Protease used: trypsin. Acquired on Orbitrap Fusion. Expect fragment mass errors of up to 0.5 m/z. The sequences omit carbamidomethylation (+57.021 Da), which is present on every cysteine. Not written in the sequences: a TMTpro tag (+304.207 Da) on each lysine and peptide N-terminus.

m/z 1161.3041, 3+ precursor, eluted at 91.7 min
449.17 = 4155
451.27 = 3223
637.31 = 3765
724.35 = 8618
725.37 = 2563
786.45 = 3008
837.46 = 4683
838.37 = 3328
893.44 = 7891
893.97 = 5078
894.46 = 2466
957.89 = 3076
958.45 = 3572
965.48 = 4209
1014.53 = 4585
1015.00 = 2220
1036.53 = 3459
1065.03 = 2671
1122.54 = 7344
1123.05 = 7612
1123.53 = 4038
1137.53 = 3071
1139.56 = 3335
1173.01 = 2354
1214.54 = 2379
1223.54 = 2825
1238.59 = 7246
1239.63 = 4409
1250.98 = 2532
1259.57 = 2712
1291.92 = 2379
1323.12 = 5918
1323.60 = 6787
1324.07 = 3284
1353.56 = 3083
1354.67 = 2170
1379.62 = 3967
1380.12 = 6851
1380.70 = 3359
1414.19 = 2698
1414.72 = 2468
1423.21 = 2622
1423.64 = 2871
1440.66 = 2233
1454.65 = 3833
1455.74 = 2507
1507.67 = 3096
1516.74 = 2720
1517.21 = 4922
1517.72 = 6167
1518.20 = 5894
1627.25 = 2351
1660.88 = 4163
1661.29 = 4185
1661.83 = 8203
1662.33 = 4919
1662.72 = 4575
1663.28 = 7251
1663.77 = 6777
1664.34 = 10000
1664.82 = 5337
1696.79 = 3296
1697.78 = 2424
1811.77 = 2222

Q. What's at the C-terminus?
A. Lysine, symbol K.

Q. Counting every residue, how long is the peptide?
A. 24 amino acid residues.

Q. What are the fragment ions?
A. 451.27 y1 +K, 637.31 y2 +W, 724.35 y3 +S, 837.46 y4 +L, 965.48 y5 +Q, 1036.53 y6 +A, 1137.53 y7 +T, 1238.59 y8 +T, 1353.56 y9 +D, 1454.65 y10 +T, 1696.79 y12 +EI, 1811.77 y13 +D, 1440.66 y20++, 1517.72 y22++ +PG, 449.17 b2 +GS, 1139.56 b9, 786.45 b10++ +K, 893.44 b12++ +VD, 958.45 b13++ +E, 1014.53 b14++ +I, 1065.03 b15++ +T, 1123.05 b16++ +D, 1173.01 b17++ +T, 1223.54 b18++ +T, 1259.57 b19++ +A, 1323.60 b20++ +Q, 1380.12 b21++ +L, 1423.64 b22++ +S, 1516.74 b23++ +W, 1214.54 b18-H2O++, 1414.19 b22-H2O++, 725.37 y3 M+1, 1239.63 y8 M+1, 1354.67 y9 M+1, 1455.74 y10 M+1, 1697.78 y12 M+1

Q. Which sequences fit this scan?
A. GSPGPPENVKVDEITDTTAQLSWK 0.99